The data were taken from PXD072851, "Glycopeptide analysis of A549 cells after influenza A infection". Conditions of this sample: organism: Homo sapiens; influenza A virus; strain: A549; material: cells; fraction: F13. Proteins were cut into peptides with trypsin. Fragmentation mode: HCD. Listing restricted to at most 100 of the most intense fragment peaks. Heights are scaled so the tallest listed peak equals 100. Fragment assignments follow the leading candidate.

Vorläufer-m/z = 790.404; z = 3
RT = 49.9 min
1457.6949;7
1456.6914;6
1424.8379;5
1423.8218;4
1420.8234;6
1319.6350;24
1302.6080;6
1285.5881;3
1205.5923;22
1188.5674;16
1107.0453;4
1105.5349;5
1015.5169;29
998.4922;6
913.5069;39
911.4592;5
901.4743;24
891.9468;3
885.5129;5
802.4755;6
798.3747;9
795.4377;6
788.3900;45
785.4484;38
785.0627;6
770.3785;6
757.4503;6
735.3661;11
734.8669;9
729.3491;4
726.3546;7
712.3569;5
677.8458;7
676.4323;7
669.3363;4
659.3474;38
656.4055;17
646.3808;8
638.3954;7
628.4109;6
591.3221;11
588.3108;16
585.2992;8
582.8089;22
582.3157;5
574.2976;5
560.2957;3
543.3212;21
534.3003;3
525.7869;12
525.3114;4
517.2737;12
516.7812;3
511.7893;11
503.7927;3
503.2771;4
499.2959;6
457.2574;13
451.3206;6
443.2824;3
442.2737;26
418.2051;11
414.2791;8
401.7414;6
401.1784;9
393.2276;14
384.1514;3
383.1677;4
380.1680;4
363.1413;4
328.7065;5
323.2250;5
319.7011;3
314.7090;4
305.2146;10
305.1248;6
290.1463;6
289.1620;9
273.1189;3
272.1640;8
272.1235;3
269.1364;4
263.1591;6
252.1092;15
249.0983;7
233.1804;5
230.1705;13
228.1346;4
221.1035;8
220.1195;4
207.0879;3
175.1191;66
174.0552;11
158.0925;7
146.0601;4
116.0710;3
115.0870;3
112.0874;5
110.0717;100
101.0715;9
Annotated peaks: 175.1191 is y1 +R, 290.1463 is y2 +D, 418.2051 is y3 +Q, 517.2737 is y4 +V, 588.3108 is y5 +A, 659.3474 is y6 +A, 788.3900 is y7 +E, 901.4743 is y8 +I, 1015.5169 is y9 +N, 1205.5923 is y10 +W[Trp->Kynurenin], 1319.6350 is y11 +N, 1456.6914 is y12 +H, 442.2737 is b1 +[TMTpro]-H, 543.3212 is b2 +T, 272.1640 is b2 2+, 656.4055 is b3 +L, 328.7065 is b3 2+, 785.4484 is b4 +E, 393.2276 is b4 2+, 913.5069 is b5 +Q, 457.2574 is b5 2+, 525.7869 is b6 2+ +H, 582.8089 is b7 2+ +N, 677.8458 is b8 2+ +W[Trp->Kynurenin], 734.8669 is b9 2+ +N, 158.0925 is y1-NH3, 273.1189 is y2-NH3, 401.1784 is y3-NH3, 770.3785 is y7-H2O, 998.4922 is y9-NH3, 1188.5674 is y10-NH3, 1302.6080 is y11-NH3, 525.3114 is b2-H2O, 263.1591 is b2-H2O 2+, 638.3954 is b3-H2O, 319.7011 is b3-H2O 2+, 516.7812 is b6-H2O 2+, 574.2976 is b7-NH3 2+, 669.3363 is b8-NH3 2+, 726.3546 is b9-NH3 2+, 414.2791 is a1, 628.4109 is a3, 757.4503 is a4, 885.5129 is a5, 228.1346 is internal NI, 252.1092 is internal HN, 272.1235 is internal EAA, 305.1248 is internal NW[Trp->Kynurenin], 380.1680 is internal QHN, 101.0715 is immonium Q, 110.0717 is immonium H, 112.0874 is immonium R-NH3, 305.2146 is tag ion, 735.3661 is b9 2+ 13C, 1457.6949 is y12 13C
Assignment: [TMTpro]-HTLEQHNW[Trp->Kynurenin]NIEAAVQDR
Match confidence: highly likely
Alternative assignments: none found
Formula: C95[13C]7H158N30[15N]2O33
Monoisotopic mass: 2368.1845 Da
Intensity explained: 76%
Backbone bonds with an ion: 16 of 16
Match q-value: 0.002
Protein's organism: Homo sapiens
Precursor neutral mass: 2368.190 Da